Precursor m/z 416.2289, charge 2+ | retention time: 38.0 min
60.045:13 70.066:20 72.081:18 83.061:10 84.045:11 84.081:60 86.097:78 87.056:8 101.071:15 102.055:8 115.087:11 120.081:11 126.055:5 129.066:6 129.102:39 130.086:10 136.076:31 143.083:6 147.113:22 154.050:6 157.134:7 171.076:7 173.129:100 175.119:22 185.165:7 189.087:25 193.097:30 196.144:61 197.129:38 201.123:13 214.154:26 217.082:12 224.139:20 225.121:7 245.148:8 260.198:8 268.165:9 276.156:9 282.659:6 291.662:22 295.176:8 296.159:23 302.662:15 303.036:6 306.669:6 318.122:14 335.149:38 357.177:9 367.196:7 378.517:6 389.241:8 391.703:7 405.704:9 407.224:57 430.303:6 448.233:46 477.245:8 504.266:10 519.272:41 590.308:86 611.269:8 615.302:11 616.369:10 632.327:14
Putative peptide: QLAAIC(+57.02)R, 0.99
Elemental formula: C34H62N12O10S
Calculated mass: 830.4433 Da
Precursor error: -0.0 ppm
Matched intensity: 39%
Cleavages seen: 5 of 6
Species: Bacillus atrophaeus
Neutral mass: 830.443 Da
Residues the ladder does not order: Q1-L2
Assignments: Imm-Q-17 = 84.045, Imm-L/I = 86.097, a1 = 101.071, y1 = 175.119, a2 = 214.154, b2-18 = 224.139, b2-17 = 225.121, b3-18 = 295.176, b3-17 = 296.159, y2-17 = 318.122, y2 = 335.149, b4-17 = 367.196, precursor-18^2 = 407.224, y3 = 448.233, y4 = 519.272, y5 = 590.308

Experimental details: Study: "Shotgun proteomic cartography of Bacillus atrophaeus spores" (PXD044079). Taxonomy: Bacillus atrophaeus ATCC 9372. Sample conditions: strain: ATCC 9372; material: spores; extract: SDS-PAGE single band, trypsin digest. The peptides come from proteins digested with trypsin. Data acquired on Q Exactive HF.